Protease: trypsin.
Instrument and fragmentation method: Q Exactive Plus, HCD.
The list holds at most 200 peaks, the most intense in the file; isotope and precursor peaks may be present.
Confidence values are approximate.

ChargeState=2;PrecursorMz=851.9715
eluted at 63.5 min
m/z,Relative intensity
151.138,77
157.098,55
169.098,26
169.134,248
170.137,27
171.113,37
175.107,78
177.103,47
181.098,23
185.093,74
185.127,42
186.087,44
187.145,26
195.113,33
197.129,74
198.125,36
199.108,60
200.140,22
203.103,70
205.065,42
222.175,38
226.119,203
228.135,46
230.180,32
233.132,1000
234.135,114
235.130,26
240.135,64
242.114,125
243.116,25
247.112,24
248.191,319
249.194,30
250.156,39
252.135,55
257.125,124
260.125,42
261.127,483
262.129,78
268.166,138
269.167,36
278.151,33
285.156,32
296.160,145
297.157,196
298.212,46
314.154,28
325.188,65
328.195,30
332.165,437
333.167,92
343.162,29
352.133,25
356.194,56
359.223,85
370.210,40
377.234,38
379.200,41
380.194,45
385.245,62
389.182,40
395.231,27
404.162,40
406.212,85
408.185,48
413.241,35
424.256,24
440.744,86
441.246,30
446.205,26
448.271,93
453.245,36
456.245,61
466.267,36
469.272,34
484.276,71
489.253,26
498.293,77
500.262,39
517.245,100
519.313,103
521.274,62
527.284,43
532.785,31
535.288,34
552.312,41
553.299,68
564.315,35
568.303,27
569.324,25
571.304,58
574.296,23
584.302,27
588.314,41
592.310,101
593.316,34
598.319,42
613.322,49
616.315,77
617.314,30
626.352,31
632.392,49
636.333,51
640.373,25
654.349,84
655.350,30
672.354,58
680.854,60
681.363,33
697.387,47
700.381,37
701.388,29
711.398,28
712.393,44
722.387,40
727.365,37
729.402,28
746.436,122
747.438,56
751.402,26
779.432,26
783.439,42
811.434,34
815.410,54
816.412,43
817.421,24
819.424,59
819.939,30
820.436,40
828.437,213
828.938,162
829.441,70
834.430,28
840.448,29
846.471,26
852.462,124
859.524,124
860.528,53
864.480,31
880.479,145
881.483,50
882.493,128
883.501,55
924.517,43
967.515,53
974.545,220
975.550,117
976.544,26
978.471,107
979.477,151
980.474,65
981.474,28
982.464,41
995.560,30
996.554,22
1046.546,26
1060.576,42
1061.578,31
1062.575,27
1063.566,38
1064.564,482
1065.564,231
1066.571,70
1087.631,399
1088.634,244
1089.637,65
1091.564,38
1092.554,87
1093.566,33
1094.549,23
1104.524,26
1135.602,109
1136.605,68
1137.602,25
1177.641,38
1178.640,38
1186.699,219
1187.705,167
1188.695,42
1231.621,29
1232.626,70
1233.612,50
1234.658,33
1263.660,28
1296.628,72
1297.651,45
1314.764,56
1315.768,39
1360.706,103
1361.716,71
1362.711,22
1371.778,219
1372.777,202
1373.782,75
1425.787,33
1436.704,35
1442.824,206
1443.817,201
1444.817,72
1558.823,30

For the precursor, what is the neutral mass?
The neutral mass is 1701.928 Da, from (m/z − 1.00728) × 2.

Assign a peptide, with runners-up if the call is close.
{"M[Oxidation]IAGQVLDINLAAEPK[Label:2H(4)]": 0.99}

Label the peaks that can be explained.
151.138 is y1; 185.127 is int(IA); 186.087 is int(GQ); 197.129 is b2-CH4SO; 200.140 is int(QV-CO); 228.135 is int(QV); 230.180 is y2-H2O; 233.132 is a2; 234.135 is a2 13C; 248.191 is y2; 249.194 is y2 13C; 257.125 is int(AGQ); 261.127 is b2; 262.129 is b2 13C; 268.166 is b3-CH4SO; 269.167 is b3-CH4SO 13C; 285.156 is int(GQV); 314.154 is b3-H2O; 325.188 is b4-CH4SO; 332.165 is b3; 333.167 is b3 13C; 343.162 is int(DIN); 356.194 is int(AGQV); 359.223 is y3-H2O; 370.210 is int(IAGQ); 377.234 is y3; 389.182 is b4; 448.271 is y4; 453.245 is b5-CH4SO; 456.245 is int(QVLD); 489.253 is a5; 517.245 is b5; 519.313 is y5; 552.312 is b6-CH4SO; 616.315 is b6; 617.314 is b6 13C; 632.392 is y6; 729.402 is b7; 746.436 is y7; 747.438 is y7 13C; 859.524 is y8; 860.528 is y8 13C; 974.545 is y9; 975.550 is y9 13C; 1087.631 is y10; 1088.634 is y10 13C; 1089.637 is y10 13C2; 1186.699 is y11; 1187.705 is y11 13C; 1314.764 is y12; 1315.768 is y12 13C; 1371.778 is y13; 1372.777 is y13 13C; 1373.782 is y13 13C2; 1425.787 is y14-NH3; 1442.824 is y14; 1443.817 is y14 13C; 1444.817 is y14 13C2

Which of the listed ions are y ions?
y1, y2, y3, y4, y5, y6, y7, y8, y9, y10, y11, y12, y13 and y14.